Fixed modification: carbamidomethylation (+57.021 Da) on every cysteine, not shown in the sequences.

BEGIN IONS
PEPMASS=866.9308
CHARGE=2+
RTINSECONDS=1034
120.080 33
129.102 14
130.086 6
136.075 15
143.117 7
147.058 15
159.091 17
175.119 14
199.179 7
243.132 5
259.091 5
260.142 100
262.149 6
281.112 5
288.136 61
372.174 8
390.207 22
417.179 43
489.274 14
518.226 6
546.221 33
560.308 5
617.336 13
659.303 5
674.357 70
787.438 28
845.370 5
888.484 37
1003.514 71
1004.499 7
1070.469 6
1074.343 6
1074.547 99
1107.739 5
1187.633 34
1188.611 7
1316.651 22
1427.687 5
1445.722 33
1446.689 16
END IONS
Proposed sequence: [Carbamyl]-MLEELADTLGGAVGASR
ID confidence: more likely than not, 80%
Could also be: none
Fragment matches:
147.058 a1
175.119 y1
243.132 internal-LE
259.091 internal-EE
260.142 a2
262.149 y2
288.136 b2
372.174 internal-LEE
390.207 y4
417.179 b3
489.274 y5
518.226 a4
546.221 b4
560.308 y6
617.336 y7
659.303 b5
674.357 y8
787.438 y9
845.370 b7
888.484 y10
1003.514 y11
1074.547 y12
1187.633 y13
1427.687 y15-18
1445.722 y15

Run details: The study's record names Dictyostelium discoideum and Salmonella enterica subsp. enterica serovar Typhimurium str. 14028S. The digesting enzyme was trypsin. The spectra come from Q Exactive, and fragmentation was by HCD.